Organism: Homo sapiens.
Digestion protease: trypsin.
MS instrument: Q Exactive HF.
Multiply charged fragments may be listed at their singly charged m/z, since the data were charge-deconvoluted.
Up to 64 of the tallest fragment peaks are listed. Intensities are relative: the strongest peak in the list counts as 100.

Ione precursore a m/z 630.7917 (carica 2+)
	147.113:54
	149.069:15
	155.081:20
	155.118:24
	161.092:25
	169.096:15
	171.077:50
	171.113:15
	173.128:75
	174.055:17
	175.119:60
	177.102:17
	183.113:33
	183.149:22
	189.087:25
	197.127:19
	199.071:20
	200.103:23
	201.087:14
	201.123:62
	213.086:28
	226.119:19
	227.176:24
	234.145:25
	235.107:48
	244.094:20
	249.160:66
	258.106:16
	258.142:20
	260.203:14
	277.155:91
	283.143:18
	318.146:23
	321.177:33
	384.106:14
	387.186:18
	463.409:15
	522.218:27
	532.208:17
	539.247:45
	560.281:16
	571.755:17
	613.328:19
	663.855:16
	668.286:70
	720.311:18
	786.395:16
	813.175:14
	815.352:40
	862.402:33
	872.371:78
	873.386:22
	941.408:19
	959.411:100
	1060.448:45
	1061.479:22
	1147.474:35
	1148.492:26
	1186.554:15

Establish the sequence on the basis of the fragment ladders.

In neutral form, the 2+ precursor at m/z 630.7917 has a mass of 1259.569 Da.

With water plus a proton (19.018) as the starting point, the y ladder from the C-terminus reads:
y1 147.113: +128.095 = K
y2 234.145: +87.032 = S
y3 321.177: +87.032 = S
y(n) 539.247: +218.070 = tentatively A + M(+15.99), or M + S, order unknown
y(n) 668.286: +129.039 = E
y(n) 815.352: +147.066 = F
y(n) 872.371: +57.019 = G
y(n) 959.411: +87.040 = S
y(n) 1060.448: +101.037 = T
y(n) 1147.474: +87.026 = S
Taking the last y ion from MH+ leaves 113.10 = L/I

Combined: LSTSGFE[218.070 Da]SSK. These steps give only the mass of each gap. L stands for leucine or isoleucine, which have the same mass.

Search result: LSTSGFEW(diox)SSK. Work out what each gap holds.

218.070: W(diox), 218.069 by calculation
Whole peptide: calculated 1259.567 Da, measured 1259.569.

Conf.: 90%
Assigned peaks: 147.113 = y1, 234.145 = y2, 321.177 = y3, 539.247 = y4, 668.286 = y5, 815.352 = y6, 872.371 = y7, 959.411 = y8, 1060.448 = y9, 1147.474 = y10, 201.123 = b2, 522.218 = y4-NH3, 941.408 = y8-H2O, 183.113 = b2-H2O, 173.128 = a2, 161.092 = internal ST-CO, 171.077 = internal ST-H2O, 189.087 = internal ST